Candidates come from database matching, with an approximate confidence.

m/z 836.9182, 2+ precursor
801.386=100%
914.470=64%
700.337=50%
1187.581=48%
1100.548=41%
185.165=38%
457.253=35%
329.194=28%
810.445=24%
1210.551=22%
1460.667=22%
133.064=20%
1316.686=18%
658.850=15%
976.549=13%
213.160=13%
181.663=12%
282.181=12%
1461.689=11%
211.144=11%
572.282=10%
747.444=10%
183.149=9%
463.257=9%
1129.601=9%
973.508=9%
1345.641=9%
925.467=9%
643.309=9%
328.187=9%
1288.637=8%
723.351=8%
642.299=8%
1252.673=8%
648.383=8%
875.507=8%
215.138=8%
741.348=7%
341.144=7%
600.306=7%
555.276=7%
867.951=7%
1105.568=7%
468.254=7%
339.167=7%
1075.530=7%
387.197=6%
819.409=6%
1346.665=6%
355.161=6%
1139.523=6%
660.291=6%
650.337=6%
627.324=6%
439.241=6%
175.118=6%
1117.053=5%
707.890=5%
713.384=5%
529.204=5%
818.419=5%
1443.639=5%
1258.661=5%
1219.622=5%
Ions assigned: 175.118 is y1 | 329.194 is y3 | 457.253 is y4 | 572.282 is y5 | 700.337 is y7 | 801.386 is y8 | 914.470 is y9 | 1100.548 is y10 | 1187.581 is y11 | 1288.637 is y12 | 1345.641 is y13 | 1460.667 is y14 | 213.160 is b2 | 328.187 is b3 | 973.508 is b9 | 439.241 is y4-H2O | 1443.639 is y14-NH3 | 555.276 is b6-H2O | 185.165 is a2 | 215.138 is internal IT | 341.144 is internal DQP
Candidates, best first:
  IVDGTSWITGADQPGR, probability 99%
Mods: none | Chemical formula: C72H113N21O25 | Theoretical neutral mass: 1671.8216 Da | Matched intensity: 57% | Backbone bonds with an ion: 12 of 15 | Organism: Mycobacterium tuberculosis | Neutral mass: 1671.822 Da | Order not fixed by the main ion series: I1-V2, G10-A11, P14-G15
Likely also present: ELNPNETQVLAM[Oxidation]AVK (2+), giving 747.444 is y7 | 875.507 is y8 | 976.549 is y9 | 1316.686 is y12

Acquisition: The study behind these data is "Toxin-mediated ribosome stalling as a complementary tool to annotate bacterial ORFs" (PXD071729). Material from Mycobacterium tuberculosis H37Rv was analysed. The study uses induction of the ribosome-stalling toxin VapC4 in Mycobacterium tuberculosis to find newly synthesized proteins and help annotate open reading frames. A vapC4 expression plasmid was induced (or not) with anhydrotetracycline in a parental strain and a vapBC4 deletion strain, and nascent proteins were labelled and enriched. Proteins were subjected to digestion with trypsin. The instrument in this experiment was Orbitrap Eclipse.